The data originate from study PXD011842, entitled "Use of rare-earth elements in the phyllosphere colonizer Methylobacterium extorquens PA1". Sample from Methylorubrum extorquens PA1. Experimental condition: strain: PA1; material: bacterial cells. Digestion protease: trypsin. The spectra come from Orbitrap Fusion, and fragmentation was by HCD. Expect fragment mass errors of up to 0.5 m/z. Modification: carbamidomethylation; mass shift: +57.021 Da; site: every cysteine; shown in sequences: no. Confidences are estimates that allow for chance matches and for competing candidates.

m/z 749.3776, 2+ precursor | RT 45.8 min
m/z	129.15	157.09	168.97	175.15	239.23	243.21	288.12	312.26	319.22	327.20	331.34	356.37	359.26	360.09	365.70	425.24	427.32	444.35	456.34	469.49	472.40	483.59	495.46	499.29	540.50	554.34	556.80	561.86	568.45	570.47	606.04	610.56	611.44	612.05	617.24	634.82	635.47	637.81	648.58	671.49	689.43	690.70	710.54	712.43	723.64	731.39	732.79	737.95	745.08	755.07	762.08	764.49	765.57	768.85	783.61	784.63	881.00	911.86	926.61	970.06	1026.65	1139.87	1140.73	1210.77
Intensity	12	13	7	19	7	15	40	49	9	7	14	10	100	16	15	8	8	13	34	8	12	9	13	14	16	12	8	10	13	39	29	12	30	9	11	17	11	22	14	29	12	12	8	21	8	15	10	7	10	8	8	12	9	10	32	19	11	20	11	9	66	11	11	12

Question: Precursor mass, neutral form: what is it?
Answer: Using (m/z − 1.00728) × 2, the mass is 1496.741 Da.

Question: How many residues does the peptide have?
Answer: It has 14 residues.

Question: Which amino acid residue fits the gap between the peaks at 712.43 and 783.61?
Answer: The step is 71.18; alanine (A) has residue mass 71.04 and matches it.

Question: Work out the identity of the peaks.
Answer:
175.15	y1 +R
312.26	y2 +H
425.24	y3 +I
554.34	y4 +E
611.44	y5 +G
712.43	y6 +T
783.61	y7 +A
456.34	y8++ +Q
1026.65	y9 +D
1139.87	y10 +I
570.47	y10++
1210.77	y11 +A
606.04	y11++
671.49	y12++ +M
157.09	b2 +GV
288.12	b3 +M
359.26	b4 +A
472.40	b5 +I
926.61	b10-H2O
129.15	a2
331.34	a4
444.35	a5
360.09	b4 iso1
784.63	y7 iso1

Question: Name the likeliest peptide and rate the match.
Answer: GVMAIDQATGEIHR
Conf.: high, 99%

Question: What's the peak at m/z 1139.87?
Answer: The m/z 1139.87 peak is y10, meaning the last 10 residues (IDQATGEIHR), charge 1+.

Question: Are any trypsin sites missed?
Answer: Missed sites: 0.

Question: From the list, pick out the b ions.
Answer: b2, b3, b4 and b5.